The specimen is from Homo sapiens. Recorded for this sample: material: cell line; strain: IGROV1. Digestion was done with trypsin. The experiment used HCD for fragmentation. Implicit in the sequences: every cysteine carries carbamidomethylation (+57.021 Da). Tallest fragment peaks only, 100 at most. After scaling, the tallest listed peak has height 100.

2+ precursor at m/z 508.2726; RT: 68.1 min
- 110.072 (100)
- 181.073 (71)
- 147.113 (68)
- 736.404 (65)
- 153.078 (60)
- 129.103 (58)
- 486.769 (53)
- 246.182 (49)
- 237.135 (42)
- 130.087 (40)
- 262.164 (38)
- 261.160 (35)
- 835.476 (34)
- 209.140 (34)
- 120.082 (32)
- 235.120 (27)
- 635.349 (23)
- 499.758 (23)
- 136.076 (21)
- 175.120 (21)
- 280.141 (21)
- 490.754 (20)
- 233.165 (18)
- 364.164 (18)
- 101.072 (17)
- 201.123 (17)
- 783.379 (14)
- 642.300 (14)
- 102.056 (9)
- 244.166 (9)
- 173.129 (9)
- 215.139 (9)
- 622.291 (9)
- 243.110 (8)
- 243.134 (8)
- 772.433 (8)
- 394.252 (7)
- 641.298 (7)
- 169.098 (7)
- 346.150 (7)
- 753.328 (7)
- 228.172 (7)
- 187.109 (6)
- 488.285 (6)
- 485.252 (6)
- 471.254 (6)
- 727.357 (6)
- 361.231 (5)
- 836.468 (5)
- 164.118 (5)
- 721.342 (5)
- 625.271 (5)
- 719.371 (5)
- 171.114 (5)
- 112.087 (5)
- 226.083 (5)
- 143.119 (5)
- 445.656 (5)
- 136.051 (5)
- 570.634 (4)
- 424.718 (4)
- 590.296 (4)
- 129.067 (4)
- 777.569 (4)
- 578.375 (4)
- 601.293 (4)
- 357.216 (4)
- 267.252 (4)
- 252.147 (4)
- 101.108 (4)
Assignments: y1 +K 147.113, y2 +V 246.182, y4 +NQ 488.285, y5 +F 635.349, y6 +T 736.404, y7 +V 835.476, b1 +[+43.0058]-H 181.073, b2 +V 280.141, b5 +TFN 642.300, y1-H2O 129.103, y1-NH3 130.087, y2-H2O 228.172, y3-NH3 357.216, y4-NH3 471.254, y6-NH3 719.371, b5-NH3 625.271, b6-NH3 753.328, a1 153.078, a2 252.147, precursor-NH3^2 499.758, int(VT-CO) 173.129, int(VT) 201.123, int(NQ) 243.110, Q immonium 101.072, K immonium 101.108, H immonium 110.072, F immonium 120.082
Likeliest peptide: [+43.0058]-HVTFNQVK (prob. 0.99)
PTMs: carbamylation on the N-terminus | Precursor error: +5.9 ppm | Taxon: Homo sapiens